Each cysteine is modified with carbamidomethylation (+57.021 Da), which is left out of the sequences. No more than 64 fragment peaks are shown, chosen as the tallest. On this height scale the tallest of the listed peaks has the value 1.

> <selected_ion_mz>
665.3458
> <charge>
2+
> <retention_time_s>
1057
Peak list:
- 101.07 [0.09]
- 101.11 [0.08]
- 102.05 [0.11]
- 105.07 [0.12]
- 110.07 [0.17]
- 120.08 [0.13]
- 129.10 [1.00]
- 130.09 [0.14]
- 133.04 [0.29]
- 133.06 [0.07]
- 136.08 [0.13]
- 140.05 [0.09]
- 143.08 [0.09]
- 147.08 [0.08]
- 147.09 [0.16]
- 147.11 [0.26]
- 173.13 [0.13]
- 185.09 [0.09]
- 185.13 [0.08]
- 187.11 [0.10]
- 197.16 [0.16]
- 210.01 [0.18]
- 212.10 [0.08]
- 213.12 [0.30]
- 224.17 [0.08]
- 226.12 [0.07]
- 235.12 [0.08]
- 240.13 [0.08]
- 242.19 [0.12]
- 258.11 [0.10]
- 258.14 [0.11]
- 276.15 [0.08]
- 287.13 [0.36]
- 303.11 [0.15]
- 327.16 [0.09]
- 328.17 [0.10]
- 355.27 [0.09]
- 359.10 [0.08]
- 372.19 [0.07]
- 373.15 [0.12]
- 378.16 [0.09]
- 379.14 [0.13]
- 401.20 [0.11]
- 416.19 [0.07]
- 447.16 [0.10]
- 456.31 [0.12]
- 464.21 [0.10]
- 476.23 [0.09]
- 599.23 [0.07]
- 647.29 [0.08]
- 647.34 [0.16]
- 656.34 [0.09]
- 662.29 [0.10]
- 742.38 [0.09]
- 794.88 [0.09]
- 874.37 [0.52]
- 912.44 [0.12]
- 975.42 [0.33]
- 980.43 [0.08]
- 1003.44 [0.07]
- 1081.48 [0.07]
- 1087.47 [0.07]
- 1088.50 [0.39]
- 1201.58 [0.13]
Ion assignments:
- y1, 147.11
- y2, 276.15
- y4, 476.23
- y6, 662.29
- y8, 874.37
- y9, 975.42
- y10, 1088.50
- y11, 1201.58
- b2, 242.19
- b3, 355.27
- b4, 456.31
- y1-H2O, 129.10
- y1-NH3, 130.09
- y2-H2O, 258.14
- b2-H2O, 224.17
- a1, 101.11
- precursor-H2O^2+, 656.34
- internal ADA, 258.11
- internal PDADAE, 599.23
- E immonium, 102.05
Candidates, best first:
1) KLITPDADAEEK (secure, 99%)
Mods: none
Molecular formula: C57H96N14O22
Precursor error: -4.0 ppm
Explained intensity: 44%
Bond coverage: 8 of 11
Neutral mass: 1328.677 Da
Termini: one end was not made by the enzyme
Stretches of unproven order: P5-D6, A7-D8, A9-E10

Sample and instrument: Sample organism: Actinia fragacea. The sample: extract: SDT buffer protein extract, trypsin digest. The proteins had been digested by trypsin. Spectra were acquired by HCD fragmentation; the instrument was Q Exactive HF.